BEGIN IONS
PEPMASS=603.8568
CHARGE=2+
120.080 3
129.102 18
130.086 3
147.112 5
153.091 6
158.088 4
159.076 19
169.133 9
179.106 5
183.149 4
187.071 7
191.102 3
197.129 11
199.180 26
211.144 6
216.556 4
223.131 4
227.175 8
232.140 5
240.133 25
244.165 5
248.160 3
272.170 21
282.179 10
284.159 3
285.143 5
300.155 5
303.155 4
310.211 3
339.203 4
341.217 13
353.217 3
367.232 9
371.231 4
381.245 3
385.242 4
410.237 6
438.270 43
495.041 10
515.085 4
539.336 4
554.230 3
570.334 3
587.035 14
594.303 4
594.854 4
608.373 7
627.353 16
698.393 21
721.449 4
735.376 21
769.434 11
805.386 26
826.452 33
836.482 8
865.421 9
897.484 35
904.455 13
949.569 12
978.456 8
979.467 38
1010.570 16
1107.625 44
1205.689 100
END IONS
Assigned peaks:
- 147.112: y1+
- 244.165: y2+
- 341.217: y3+
- 438.270: y4+
- 608.373: y6+
- 836.482: y8+
- 949.569: y9+
- 539.336: y10++
- 371.231: b3+
- 129.102: y1-H2O+
- 130.086: y1-NH3+
- 410.237: y8-NH3++
- 240.133: b2-H2O+
- 353.217: b3-H2O+
- 594.854: precursor-H2O++
Likeliest peptide: EKIDIGLPPPK (99%)
Elemental formula: C56H95N13O16 | Monoisotopic mass: 1205.7020 Da | Mass error: -2.4 ppm | Cleavages seen: 8 of 10 | Protein's organism: Homo sapiens

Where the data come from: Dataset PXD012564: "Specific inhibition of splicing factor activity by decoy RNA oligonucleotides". The sample comes from Homo sapiens. Recorded for this sample: strain: HEK293; material: nuclear extract; extract: biotinylated RNA oligonucleotide pull-down. Peptides were produced with trypsin as the protease. Acquired on Q Exactive. The software merged each recognised isotope cluster into one peak at charge 1.